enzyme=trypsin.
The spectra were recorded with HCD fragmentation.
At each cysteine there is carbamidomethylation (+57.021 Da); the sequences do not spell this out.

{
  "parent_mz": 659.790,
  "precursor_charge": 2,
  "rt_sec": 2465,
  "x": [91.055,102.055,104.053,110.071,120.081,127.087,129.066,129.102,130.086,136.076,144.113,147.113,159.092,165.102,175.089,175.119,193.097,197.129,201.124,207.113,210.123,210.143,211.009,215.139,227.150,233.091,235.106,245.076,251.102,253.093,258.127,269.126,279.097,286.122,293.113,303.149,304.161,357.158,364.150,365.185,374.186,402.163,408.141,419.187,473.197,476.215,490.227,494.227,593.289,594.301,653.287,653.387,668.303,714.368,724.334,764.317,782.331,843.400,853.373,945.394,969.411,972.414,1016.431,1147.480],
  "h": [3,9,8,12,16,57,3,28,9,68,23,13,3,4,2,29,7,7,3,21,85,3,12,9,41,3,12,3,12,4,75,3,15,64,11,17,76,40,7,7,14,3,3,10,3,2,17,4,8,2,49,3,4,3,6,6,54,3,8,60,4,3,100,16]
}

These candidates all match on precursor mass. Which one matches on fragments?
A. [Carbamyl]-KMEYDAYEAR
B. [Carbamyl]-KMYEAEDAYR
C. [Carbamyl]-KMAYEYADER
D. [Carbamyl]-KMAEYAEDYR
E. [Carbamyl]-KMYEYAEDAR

Choice C ([Carbamyl]-KMAYEYADER). Compare the matched b and y ions: 5 for A, 7 for B, 12 for C, 8 for D and 7 for E.

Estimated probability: 0.95
Competing matches: K[Carbamyl]MAYEYADER [0.05]
Ions assigned (best match):
102.055	imm(E)
104.053	imm(M)
136.076	imm(Y)
144.113	a(1)
175.119	y(1)
207.113	internal AY-CO
235.106	internal AY
245.076	internal DE
286.122	b(2)-NH3
293.113	internal YE
303.149	b(2)
304.161	y(2)
357.158	b(3)-NH3
364.150	internal AYE
374.186	b(3)
402.163	y(3)-NH3
419.187	y(3)
473.197	y(7)++
490.227	y(4)
653.287	y(5)
764.317	y(6)-H2O
782.331	y(6)
945.394	y(7)
1016.431	y(8)
1147.480	y(9)